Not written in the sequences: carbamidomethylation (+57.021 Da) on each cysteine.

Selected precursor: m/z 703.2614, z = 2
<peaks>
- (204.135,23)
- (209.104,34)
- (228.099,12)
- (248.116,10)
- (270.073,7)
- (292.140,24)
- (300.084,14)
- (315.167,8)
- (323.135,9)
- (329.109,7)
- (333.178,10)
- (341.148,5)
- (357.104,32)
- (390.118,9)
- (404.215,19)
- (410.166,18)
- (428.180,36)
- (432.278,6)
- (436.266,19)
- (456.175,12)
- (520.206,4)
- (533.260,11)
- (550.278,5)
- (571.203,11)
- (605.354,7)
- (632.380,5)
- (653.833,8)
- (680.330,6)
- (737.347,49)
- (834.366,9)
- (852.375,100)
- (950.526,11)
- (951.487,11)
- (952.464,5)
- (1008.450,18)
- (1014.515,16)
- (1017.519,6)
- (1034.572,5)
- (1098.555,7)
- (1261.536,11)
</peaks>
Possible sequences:
1) DS(ph)DGVDGFEAEGK (almost certain)
Mods: phosphorylation on S2 | Precursor error: +0.0 ppm | Share of listed intensity explained: 49% | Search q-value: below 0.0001 | Protein match: Zinc finger RNA-binding protein (ZFR, Q96KR1) | Precursor neutral mass: 1404.508 Da | Residues whose order the peaks leave open: D1-V5, G12-K13
Assigned peaks: 204.14: y2, 333.18: y3, 404.22: y4, 533.26: y5, 680.33: y6, 737.35: y7, 852.38: y8, 315.17: y3-18, 834.37: y8-18, 300.08: b3-98, 357.10: b4-98, 456.18: b5-98, 571.20: b6-98

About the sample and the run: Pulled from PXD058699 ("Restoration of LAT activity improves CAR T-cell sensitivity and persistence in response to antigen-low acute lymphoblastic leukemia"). Sample organism: Homo sapiens. The proteins underwent trypsin digestion. Mass spectrometer used: Q Exactive HF-X. Note that fragments of known charge are reported as if singly charged.